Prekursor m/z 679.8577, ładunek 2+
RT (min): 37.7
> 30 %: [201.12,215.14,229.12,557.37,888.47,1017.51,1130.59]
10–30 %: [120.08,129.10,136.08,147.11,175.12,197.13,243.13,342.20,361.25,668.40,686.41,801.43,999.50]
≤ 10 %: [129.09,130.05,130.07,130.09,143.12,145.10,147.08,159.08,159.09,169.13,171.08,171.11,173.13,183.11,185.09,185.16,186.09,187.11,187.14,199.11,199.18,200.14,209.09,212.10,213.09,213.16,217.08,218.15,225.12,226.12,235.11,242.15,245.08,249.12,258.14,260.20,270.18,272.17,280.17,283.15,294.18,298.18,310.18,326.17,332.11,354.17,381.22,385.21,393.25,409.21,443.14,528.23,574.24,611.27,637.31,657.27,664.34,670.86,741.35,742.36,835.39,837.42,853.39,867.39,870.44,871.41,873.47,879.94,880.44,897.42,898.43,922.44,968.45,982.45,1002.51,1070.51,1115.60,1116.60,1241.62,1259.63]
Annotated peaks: none
Match: unassigned
Measured neutral mass: 1357.701 Da

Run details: Experimental condition: organism: Pseudodiploria clivosa; material: coral nubbin (tissue with skeleton). The protease here was trypsin. Instrument for these spectra: Orbitrap Fusion Lumos.